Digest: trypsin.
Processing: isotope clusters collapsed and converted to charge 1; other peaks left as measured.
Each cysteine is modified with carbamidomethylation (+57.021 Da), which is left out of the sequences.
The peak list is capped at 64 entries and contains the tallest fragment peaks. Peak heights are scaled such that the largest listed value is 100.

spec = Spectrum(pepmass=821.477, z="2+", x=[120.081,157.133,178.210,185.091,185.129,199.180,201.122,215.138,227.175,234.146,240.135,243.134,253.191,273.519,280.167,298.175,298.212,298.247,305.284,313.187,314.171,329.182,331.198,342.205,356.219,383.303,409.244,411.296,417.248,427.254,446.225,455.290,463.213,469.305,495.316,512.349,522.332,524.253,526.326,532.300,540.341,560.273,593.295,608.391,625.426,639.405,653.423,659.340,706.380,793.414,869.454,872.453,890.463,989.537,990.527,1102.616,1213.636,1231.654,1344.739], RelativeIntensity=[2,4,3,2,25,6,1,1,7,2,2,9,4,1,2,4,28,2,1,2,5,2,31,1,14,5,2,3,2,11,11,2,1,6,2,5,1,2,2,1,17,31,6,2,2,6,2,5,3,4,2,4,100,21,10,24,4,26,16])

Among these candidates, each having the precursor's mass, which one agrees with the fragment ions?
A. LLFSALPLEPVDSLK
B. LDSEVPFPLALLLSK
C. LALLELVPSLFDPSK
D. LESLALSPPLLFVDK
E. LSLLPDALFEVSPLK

C, which is LALLELVPSLFDPSK. Matched b and y ions: 1 for A, 1 for B, 16 for C, 1 for D and 1 for E.

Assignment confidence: 99%
Labelled peaks: 234.146 is y2, 331.198 is y3, 446.225 is y4, 593.295 is y5, 706.380 is y6, 793.414 is y7, 890.463 is y8, 989.537 is y9, 1102.616 is y10, 1231.654 is y11, 1344.739 is y12, 185.129 is b2, 298.212 is b3, 411.296 is b4, 540.341 is b5, 653.423 is b6, 313.187 is y3-18, 314.171 is y3-17, 872.453 is y8-18, 1213.636 is y11-18, 522.332 is b5-18, 157.133 is a2, 383.303 is a4, 512.349 is a5, 625.426 is a6, 185.091 is internal PS, 199.180 is internal LL-28, 201.122 is internal SL, 215.138 is internal LE-28, 227.175 is internal LL, 243.134 is internal LE, 280.167 is internal PSL-18, 298.175 is internal PSL, 342.205 is internal ELV, 356.219 is internal LLE, 427.254 is internal ALLE, 455.290 is internal LELV, 469.305 is internal LLEL, 560.273 is internal PSLFD, 120.081 is immonium F